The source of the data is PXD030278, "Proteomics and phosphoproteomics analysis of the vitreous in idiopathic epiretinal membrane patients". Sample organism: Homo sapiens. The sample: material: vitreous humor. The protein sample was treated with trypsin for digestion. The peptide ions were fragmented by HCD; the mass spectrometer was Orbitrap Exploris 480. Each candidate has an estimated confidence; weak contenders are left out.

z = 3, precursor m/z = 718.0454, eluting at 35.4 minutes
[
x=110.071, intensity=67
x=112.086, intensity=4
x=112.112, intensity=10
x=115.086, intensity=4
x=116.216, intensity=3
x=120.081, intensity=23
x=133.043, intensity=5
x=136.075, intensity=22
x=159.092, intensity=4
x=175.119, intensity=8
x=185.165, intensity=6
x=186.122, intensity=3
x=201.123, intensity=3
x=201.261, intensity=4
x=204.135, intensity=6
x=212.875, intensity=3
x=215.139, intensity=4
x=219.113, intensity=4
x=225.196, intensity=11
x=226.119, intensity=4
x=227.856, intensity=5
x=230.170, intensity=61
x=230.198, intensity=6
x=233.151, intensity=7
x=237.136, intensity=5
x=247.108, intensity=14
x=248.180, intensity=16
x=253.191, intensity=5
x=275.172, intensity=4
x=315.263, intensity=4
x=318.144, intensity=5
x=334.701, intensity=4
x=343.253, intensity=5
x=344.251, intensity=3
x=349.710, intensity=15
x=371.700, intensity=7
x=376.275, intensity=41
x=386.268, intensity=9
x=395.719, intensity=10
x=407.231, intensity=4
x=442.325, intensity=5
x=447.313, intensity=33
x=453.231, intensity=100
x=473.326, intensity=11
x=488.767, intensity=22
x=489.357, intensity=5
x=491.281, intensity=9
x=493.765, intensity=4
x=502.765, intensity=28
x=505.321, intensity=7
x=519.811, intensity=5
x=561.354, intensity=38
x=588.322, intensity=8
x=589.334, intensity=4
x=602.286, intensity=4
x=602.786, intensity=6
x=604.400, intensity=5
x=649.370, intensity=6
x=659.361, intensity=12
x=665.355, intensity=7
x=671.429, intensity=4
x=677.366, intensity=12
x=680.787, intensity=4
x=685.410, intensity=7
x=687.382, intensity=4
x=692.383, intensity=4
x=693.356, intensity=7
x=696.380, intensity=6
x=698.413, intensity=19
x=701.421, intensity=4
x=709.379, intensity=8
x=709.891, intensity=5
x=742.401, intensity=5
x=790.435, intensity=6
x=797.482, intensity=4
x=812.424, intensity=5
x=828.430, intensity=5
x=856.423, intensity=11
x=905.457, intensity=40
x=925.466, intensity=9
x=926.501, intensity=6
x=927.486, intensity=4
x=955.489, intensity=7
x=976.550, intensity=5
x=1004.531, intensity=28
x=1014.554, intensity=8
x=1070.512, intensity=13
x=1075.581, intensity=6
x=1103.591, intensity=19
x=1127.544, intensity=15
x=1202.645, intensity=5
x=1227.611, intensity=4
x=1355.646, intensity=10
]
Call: (+229.16)-FNW(+15.99)YVDGVEVHNAK(+229.16)
Posterior probability: 70%
Close rivals: other (prob. 30%)
Peak annotations:
376.275: y1
447.313: y2
561.354: y3
698.413: y4
349.710: y4^2+
797.482: y5
491.281: b2
693.356: b3
856.423: b4
955.489: b5
1070.512: b6
1127.544: b7
1355.646: b9
665.355: a3
927.486: a5
110.071: imm H
120.081: imm F
136.075: imm Y
159.092: imm W
230.170: cleaved tag